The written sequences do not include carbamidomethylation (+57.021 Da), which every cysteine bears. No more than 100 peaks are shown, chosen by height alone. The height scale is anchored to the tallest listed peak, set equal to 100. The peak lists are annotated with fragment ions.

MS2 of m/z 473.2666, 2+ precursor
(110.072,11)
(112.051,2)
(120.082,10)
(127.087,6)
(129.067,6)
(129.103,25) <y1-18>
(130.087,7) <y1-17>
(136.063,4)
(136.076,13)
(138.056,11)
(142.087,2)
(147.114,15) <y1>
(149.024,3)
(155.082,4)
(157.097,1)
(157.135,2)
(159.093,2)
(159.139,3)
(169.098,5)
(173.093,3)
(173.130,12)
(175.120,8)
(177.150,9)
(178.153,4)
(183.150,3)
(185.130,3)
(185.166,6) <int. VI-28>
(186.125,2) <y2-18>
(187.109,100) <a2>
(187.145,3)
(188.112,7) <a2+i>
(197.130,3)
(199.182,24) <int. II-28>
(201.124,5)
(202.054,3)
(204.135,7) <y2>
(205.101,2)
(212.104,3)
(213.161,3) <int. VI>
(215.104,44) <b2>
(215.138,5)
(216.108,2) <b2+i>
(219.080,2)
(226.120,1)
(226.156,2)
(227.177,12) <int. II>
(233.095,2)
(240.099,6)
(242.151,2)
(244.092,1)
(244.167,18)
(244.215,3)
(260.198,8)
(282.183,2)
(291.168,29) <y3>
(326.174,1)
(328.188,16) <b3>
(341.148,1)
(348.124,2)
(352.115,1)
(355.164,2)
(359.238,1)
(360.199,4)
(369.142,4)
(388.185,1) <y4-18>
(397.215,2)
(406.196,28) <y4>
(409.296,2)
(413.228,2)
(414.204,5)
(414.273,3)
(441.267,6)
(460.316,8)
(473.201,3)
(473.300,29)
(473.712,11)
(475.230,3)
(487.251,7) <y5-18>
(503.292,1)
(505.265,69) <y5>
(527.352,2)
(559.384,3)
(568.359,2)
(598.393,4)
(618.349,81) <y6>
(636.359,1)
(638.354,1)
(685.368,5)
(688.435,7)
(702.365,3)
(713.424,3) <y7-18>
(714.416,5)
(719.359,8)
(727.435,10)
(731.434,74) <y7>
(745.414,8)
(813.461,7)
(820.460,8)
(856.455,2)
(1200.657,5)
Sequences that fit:
#1 DVIIVDSGK (prob. 99%)
Formula: C41H72N10O15
Calculated monoisotopic mass: 944.5179 Da
Mass error: +0.8 ppm
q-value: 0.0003
Source protein: Peptidyl-prolyl cis-trans isomerase B (Ppib, P24369)
Protein's organism: Mus musculus
Measured neutral mass: 944.519 Da

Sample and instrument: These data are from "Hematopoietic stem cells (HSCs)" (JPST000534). Taxonomy: Mus musculus. Conditions of this sample: material: hematopoietic stem cells. The protein sample was treated with trypsin for digestion. Analysis was carried out on Orbitrap Fusion Lumos.